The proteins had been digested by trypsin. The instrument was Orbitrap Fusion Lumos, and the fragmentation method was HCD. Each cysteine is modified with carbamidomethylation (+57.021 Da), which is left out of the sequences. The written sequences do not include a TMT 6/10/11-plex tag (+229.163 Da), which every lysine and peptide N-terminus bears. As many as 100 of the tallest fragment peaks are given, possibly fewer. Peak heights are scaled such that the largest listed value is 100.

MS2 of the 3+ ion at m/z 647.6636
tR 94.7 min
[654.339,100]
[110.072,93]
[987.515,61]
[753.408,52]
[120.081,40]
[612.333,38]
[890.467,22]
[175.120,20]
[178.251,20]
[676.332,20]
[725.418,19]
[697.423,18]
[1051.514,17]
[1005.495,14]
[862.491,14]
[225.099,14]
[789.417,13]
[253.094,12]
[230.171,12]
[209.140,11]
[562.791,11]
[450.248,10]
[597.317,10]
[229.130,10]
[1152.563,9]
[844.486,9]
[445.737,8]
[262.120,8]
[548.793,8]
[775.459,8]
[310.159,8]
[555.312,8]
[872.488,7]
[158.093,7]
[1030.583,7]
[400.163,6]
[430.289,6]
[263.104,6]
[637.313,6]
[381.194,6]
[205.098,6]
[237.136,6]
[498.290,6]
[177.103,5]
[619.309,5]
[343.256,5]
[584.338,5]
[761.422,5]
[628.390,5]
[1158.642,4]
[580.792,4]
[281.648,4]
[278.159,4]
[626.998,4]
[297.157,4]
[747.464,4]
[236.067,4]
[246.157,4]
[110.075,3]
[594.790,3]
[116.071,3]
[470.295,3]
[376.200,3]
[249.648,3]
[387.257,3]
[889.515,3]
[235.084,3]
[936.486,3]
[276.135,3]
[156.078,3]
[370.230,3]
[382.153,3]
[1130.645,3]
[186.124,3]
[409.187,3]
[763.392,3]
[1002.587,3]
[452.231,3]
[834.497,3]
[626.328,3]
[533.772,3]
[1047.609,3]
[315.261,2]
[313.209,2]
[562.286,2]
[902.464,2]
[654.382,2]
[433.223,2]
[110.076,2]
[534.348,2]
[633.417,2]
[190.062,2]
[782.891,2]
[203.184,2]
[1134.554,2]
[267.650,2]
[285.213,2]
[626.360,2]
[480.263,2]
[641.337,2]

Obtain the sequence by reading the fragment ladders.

The 3+ precursor ion, m/z 647.6636, has neutral mass 1939.969 Da.

y series, read from the C-terminus, starting from water plus a proton (19.018):
y1 175.120: +156.102 = R
y2 246.157: +71.037 = A
y4 450.248: +204.091 = maybe F + G; order not shown
y5 597.317: +147.069 = F
y6 654.339: +57.022 = G
y7 753.408: +99.069 = V
y8 890.467: +137.059 = H
y9 1005.495: +115.028 = D
y10 1152.563: +147.068 = F
What is left from the last y ion to MH+: 788.41 = an unassigned stretch

We read the b series from the N-terminus, starting from a proton (1.007):
b? 562.286: +561.279 = an unassigned stretch
b? 619.309: +57.023 = G
b? 676.332: +57.023 = G
b? 789.417: +113.085 = L/I
b? 936.486: +147.069 = F
b? 1051.514: +115.028 = D

These singly charged ions give only part of the sequence: [561.279]GGLFDHVGF[204.091]AR. Each L may be isoleucine.

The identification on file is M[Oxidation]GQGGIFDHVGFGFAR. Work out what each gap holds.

561.279 Da is [TMT6plex]-M[Oxidation]GQ, whose residues add up to 561.278.
204.091 Da is GF, whose residues add up to 204.090.
Its calculated mass is 1939.957 Da, and the precursor gives 1939.969.

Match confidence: 99%
Fragment annotation: 175.12 = y1, 246.16 = y2, 450.25 = y4, 597.32 = y5, 654.34 = y6, 753.41 = y7, 890.47 = y8, 445.74 = y8 2+, 1005.50 = y9, 1152.56 = y10, 782.89 = y15 2+, 562.29 = b3, 619.31 = b4, 676.33 = b5, 789.42 = b6, 936.49 = b7, 1051.51 = b8, 594.79 = b9 2+, 158.09 = y1-NH3, 229.13 = y2-NH3, 376.20 = y3-NH3, 433.22 = y4-NH3, 637.31 = y6-NH3, 1134.55 = y10-H2O, 370.23 = b2-CH4SO, 498.29 = b3-CH4SO, 555.31 = b4-CH4SO, 612.33 = b5-CH4SO, 725.42 = b6-CH4SO, 872.49 = b7-CH4SO, 987.52 = b8-CH4SO, 761.42 = a6, 626.33 = parent-CH4SO 3+, 177.10 = int GF-CO, 205.10 = int GF, 209.14 = int HV-CO, 225.10 = int DH-CO, 237.14 = int HV, 253.09 = int DH, 262.12 = int GFG, 263.10 = int FD, 276.14 = int GFA, 400.16 = int FDH, 409.19 = int DHVG, 110.07 = imm H, 120.08 = imm F, 230.17 = tag ion